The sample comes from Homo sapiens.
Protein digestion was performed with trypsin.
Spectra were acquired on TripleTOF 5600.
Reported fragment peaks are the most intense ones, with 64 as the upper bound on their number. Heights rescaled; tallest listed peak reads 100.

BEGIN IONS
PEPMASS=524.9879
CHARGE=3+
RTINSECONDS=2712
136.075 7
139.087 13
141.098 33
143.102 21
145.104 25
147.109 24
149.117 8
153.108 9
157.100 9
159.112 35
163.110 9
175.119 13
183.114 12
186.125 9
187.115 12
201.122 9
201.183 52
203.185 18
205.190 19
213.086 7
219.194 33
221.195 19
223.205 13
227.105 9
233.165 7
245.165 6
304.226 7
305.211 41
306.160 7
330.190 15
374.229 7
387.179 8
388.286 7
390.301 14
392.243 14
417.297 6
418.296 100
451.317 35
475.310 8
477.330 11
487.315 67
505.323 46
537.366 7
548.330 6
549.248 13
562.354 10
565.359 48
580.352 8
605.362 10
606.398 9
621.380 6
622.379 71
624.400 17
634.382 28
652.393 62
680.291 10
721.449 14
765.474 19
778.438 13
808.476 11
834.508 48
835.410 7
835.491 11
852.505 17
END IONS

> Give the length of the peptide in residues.
It contains 9 residues.

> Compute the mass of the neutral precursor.
1571.942 Da, where the mass equals 3 times (m/z − 1.00728).

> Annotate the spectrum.
451.32: y1
565.36: y2
622.38: y3
721.45: y4
808.48: y5
418.30: b1
505.32: b2
652.39: b3
765.47: b4
852.51: b5
548.33: y2-NH3
605.36: y3-NH3
487.32: b2-H2O
634.38: b3-H2O
834.51: b5-H2O
390.30: a1
477.33: a2
624.40: a3
201.12: IS internal
305.21: intact tag

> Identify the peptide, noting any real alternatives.
[+304.2054]-LSFISVGNK[+304.2054]
Posterior probability: 99%

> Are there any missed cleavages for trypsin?
None.

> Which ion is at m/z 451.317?
For m/z 451.317, the assignment is y1: the last residue (K), charge 1+.

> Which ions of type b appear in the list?
b1, b2, b3, b4 and b5.

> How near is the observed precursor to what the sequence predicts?
Compared with the calculated m/z (524.9905), the error amounts to -4.9 ppm.